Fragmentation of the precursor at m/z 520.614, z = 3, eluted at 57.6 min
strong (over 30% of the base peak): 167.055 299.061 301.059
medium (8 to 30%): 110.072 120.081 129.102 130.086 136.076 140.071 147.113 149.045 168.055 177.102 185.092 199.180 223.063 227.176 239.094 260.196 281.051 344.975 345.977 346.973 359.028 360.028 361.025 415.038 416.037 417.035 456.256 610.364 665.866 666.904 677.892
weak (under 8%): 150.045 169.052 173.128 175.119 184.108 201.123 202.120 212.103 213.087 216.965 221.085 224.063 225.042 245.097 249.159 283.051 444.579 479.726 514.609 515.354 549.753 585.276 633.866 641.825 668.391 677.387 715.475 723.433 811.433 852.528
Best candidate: QTPM(+15.99)YAHSIAALLK
P(correct): 0.90
Mods: oxidation on M4; Molecular formula: C70H114N18O20S; Theoretical neutral mass: 1558.8177 Da; Explained intensity: 20%; Bond coverage: 6 of 13; Protein: HECT domain E3 ubiquitin protein ligase 4 (Hectd4, E9Q2E4); Residues: 3962-3975; Stretches of unproven order: Q1-T2, P3-A6, S8-I9, A10-L12
Marked peaks: [(129.102, "y1-H2O"), (147.113, "y1"), (110.072, "immonium H"), (130.086, "y1-NH3"), (136.076, "immonium Y"), (260.196, "y2"), (665.866, "y12^2+"), (633.866, "y12-CH4SO^2+"), (715.475, "y7"), (515.354, "y5"), (212.103, "b2-H2O"), (852.528, "y8"), (549.753, "b10-H2O^2+"), (202.120, "a2"), (213.087, "b2-NH3"), (585.276, "b11-H2O^2+"), (514.609, "parent-H2O^3+")]

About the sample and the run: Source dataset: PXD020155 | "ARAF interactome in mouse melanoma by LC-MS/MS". The origin of the sample is Mus musculus. Sample details: strain: NRAS-mutated mouse melanoma cells; material: cultured melanoma cells; medium: HAM F-12 with 10% fetal bovine serum; extract: anti-ARAF immunoprecipitation, on-bead tryptic digest. The enzyme used for digestion was trypsin. MS/MS on Q Exactive HF-X, fragmentation by HCD.